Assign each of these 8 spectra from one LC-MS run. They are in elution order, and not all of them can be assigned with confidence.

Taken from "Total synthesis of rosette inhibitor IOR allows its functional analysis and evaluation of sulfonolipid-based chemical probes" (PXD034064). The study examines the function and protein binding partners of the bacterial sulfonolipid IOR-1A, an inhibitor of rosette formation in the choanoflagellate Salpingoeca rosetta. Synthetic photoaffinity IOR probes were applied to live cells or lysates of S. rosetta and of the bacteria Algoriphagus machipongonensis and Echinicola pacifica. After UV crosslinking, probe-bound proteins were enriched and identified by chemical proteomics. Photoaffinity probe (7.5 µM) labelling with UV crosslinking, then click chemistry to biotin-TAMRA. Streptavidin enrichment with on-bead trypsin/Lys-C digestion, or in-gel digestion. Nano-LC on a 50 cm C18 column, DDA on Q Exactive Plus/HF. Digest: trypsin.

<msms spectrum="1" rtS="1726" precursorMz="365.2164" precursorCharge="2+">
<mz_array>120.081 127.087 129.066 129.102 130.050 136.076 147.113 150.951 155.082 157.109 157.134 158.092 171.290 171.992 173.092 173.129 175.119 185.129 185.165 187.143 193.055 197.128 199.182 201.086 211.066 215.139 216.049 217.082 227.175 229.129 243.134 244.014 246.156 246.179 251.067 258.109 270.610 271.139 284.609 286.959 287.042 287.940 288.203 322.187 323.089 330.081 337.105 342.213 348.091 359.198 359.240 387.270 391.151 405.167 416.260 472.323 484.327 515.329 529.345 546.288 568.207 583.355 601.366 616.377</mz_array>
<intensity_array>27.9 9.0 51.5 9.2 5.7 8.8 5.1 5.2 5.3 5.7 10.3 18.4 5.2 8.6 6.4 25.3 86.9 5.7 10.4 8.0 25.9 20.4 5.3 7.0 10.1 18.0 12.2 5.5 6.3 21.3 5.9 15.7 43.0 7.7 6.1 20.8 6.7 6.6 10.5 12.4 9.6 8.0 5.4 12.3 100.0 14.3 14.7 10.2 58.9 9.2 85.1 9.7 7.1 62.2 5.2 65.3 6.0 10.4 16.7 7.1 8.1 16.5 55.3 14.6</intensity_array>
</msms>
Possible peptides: {"GAEILAR": "85%"}
Mods: none
Formula: C31H56N10O10
Theoretical neutral mass: 728.4181 Da
Share of listed intensity explained: 40%
Residues the ladder does not order: G1-A2
Assigned peaks: 129.066 = b2 | 157.109 = y1-H2O | 158.092 = y1-NH3 | 175.119 = y1 | 229.129 = y2-NH3 | 246.156 = y2 | 258.109 = b3 | 342.213 = y3-NH3 | 359.240 = y3 | 472.323 = y4 | 583.355 = y5-H2O | 601.366 = y5

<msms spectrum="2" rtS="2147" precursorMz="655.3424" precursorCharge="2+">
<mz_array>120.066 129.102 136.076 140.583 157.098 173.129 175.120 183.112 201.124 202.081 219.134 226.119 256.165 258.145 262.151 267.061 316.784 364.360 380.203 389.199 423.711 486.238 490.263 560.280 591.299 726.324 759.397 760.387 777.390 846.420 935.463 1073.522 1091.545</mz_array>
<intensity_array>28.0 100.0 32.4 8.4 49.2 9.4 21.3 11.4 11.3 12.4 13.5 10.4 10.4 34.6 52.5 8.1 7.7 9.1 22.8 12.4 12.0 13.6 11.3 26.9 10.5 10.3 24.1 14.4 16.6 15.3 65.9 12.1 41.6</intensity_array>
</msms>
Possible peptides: unassigned

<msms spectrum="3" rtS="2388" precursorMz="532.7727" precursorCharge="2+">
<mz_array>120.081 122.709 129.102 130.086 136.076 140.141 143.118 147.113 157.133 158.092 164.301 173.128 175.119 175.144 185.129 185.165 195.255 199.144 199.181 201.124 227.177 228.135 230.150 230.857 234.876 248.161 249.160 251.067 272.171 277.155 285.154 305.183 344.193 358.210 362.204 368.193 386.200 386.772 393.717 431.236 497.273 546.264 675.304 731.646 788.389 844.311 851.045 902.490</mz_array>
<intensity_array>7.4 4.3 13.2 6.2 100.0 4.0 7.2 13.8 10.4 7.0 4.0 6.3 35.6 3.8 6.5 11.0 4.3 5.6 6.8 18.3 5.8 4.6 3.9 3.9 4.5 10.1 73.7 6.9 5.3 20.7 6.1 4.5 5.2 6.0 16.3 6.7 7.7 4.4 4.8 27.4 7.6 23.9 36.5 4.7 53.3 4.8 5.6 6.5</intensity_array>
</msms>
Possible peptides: {"YLIEDNAAR": "90%"}
Mods: none
Formula: C46H73N13O16
Theoretical neutral mass: 1063.5298 Da
Share of listed intensity explained: 60%
Residues the ladder does not order: Y1-L2, N6-A8
Assigned peaks: 136.076 = Imm-Y | 158.092 = y1-NH3 | 175.119 = y1 | 199.181 = internal-LI-CO | 227.177 = internal-LI | 249.160 = a2 | 277.155 = b2 | 431.236 = y4 | 546.264 = y5 | 675.304 = y6 | 788.389 = y7

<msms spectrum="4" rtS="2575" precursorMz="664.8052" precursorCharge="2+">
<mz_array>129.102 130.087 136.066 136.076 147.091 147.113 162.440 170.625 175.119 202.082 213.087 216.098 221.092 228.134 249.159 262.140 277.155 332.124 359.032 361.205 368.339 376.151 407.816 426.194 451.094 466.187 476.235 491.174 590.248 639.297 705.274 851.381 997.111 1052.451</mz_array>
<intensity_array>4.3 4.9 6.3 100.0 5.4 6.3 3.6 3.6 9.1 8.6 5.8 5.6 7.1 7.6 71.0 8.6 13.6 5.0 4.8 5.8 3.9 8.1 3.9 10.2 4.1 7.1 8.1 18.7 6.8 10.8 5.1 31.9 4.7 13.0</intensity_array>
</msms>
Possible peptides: {"YLSNPDYDVDK": "98%"}
Mods: none
Formula: C59H85N13O22
Theoretical neutral mass: 1327.5932 Da
Share of listed intensity explained: 81%
Residues the ladder does not order: Y1-L2, S3-N4, P5-D6
Assigned peaks: 129.102 = y1-H2O | 130.087 = y1-NH3 | 136.076 = Imm-Y | 147.113 = y1 | 202.082 = internal-SN | 213.087 = internal-PD | 249.159 = a2 | 262.140 = y2 | 277.155 = b2 | 361.205 = y3 | 376.151 = internal-PDY | 426.194 = y7^2+ | 476.235 = y4 | 491.174 = internal-PDYD | 590.248 = internal-PDYDV | 639.297 = y5 | 705.274 = internal-PDYDVD | 851.381 = y7 | 1052.451 = y9

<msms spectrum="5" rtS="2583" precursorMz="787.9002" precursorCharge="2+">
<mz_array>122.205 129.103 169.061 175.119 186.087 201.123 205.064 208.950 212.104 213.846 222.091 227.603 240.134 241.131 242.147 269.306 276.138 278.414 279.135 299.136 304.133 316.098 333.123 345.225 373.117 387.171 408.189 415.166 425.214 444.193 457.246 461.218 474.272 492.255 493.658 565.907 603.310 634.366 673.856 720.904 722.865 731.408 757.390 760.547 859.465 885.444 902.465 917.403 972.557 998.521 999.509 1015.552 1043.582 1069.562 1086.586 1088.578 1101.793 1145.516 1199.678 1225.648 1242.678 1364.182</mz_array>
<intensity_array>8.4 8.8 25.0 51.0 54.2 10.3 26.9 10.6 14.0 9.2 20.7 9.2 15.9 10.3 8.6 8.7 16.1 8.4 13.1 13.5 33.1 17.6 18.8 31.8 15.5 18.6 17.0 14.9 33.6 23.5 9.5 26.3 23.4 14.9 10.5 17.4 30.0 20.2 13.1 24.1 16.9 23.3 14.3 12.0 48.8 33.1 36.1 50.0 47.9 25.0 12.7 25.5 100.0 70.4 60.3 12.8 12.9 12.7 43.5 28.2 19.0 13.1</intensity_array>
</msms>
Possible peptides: unidentified

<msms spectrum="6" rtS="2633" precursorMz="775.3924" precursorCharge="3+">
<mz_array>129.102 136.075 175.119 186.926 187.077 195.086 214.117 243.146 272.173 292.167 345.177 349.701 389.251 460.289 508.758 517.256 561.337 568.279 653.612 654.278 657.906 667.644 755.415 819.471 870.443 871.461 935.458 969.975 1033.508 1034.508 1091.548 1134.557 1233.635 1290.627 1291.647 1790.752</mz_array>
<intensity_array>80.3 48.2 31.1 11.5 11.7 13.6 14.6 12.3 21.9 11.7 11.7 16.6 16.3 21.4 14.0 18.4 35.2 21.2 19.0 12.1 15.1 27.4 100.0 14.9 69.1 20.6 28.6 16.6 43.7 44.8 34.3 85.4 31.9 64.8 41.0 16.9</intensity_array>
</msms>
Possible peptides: no peptide assigned

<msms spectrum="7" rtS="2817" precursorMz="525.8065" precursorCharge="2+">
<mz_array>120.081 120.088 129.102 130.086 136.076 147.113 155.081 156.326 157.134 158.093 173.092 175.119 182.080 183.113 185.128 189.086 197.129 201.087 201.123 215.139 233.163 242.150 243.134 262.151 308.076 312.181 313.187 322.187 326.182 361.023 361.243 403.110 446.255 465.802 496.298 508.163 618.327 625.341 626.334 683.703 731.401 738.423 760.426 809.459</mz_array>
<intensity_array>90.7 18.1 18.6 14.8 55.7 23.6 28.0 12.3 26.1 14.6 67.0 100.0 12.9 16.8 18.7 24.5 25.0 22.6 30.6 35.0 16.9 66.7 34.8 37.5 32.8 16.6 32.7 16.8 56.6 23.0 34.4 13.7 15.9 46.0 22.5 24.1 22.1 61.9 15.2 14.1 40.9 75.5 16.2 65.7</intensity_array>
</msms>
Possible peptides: {"GALALEALHR": "95%"}
Mods: none
Formula: C46H79N15O13
Theoretical neutral mass: 1049.5982 Da
Share of listed intensity explained: 32%
Residues the ladder does not order: G1-L3, A7-L8
Assigned peaks: 158.093 = y1-NH3 | 175.119 = y1 | 242.150 = b3 | 312.181 = y2 | 313.187 = b4 | 322.187 = internal-ALH | 496.298 = y4 | 625.341 = y5 | 738.423 = y6 | 809.459 = y7

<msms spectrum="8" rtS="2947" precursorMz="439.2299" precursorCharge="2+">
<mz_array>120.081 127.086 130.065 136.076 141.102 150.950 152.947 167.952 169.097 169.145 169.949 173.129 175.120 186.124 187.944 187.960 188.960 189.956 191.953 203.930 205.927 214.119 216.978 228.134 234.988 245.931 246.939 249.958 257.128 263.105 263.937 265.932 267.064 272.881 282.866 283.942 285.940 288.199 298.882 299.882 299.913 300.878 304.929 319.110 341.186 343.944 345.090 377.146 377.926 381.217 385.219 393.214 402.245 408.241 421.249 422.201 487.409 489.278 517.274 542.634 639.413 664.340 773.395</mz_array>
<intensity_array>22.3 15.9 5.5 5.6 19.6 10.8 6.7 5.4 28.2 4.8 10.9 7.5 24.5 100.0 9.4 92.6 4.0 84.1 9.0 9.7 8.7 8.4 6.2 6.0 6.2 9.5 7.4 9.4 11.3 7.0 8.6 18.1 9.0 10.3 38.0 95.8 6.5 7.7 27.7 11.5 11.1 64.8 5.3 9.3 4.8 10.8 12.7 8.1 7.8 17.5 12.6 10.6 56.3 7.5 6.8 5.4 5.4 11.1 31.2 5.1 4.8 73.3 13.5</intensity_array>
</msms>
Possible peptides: {"NVFDNIR": "85%"}
Mods: none
Formula: C38H60N12O12
Theoretical neutral mass: 876.4454 Da
Share of listed intensity explained: 29%
Residues the ladder does not order: N1-V2
Assigned peaks: 120.081 = Imm-F | 175.120 = y1 | 186.124 = a2 | 214.119 = b2 | 288.199 = y2 | 377.146 = internal-FDN | 385.219 = y3-NH3 | 402.245 = y3 | 517.274 = y4 | 664.340 = y5